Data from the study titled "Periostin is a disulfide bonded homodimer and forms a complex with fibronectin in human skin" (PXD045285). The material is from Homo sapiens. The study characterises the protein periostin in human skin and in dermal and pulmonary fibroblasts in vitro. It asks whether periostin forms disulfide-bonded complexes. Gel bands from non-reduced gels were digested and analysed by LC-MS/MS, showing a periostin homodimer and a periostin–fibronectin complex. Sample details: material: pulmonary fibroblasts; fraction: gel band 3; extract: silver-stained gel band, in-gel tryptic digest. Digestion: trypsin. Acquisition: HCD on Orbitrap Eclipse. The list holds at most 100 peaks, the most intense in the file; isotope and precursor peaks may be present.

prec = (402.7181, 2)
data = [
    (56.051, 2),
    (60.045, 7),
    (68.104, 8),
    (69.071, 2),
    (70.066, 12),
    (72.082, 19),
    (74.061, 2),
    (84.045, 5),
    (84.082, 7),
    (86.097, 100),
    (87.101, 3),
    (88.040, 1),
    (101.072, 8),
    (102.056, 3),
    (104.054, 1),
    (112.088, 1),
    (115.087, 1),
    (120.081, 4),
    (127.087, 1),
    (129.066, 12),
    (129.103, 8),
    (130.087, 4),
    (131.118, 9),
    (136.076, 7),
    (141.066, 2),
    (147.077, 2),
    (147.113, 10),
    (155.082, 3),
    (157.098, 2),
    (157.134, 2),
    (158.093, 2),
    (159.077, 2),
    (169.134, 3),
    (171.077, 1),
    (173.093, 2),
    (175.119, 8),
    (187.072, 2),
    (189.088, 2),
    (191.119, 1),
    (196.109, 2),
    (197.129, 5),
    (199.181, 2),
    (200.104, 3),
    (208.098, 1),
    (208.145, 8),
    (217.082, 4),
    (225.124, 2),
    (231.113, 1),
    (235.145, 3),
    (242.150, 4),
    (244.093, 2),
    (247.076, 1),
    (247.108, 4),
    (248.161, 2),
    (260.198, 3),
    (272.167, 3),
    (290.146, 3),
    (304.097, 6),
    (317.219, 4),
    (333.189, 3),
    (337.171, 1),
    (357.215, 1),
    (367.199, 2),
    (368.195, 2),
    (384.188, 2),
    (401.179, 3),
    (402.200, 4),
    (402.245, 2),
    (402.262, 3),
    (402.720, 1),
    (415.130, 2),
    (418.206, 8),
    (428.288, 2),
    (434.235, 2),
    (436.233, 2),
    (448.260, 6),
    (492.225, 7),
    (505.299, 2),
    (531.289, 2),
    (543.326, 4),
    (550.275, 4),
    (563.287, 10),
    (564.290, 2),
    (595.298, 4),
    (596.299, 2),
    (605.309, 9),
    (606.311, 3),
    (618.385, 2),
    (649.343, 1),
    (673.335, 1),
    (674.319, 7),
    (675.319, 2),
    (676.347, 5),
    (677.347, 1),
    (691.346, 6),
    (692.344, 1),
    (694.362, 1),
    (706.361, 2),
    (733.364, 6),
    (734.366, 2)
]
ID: LQDMGLK
Certainty: confident, 99%
Modifications: none; Calculated monoisotopic mass: 803.4211 Da; Cleavages seen: 6 of 6; Protein match: Alpha-2-macroglobulin (A2M, Q7SIH1); Organism: Bos taurus; Peptide ends: one end was not made by the enzyme; Residues the ladder does not order: none
Labelled peaks: immonium Q-NH3 (84.05), immonium K-NH3 (84.08), immonium L/I (86.10), immonium L/I M+1 (87.10), immonium D (88.04), immonium Q (101.07), immonium M (104.05), y1-H2O (129.10), y1-NH3 (130.09), y1 (147.11), b2-NH3 (225.12), b2 (242.15), y2 (260.20), DMG internal (304.10), y3 (317.22), y6-H2O++ (337.17), precursor++ (402.72), y4 (448.26), y5 (563.29), y5 M+1 (564.29), y6-H2O (673.34), y6-NH3 (674.32), y6-NH3 M+1 (675.32), y6 (691.35), y6 M+1 (692.34)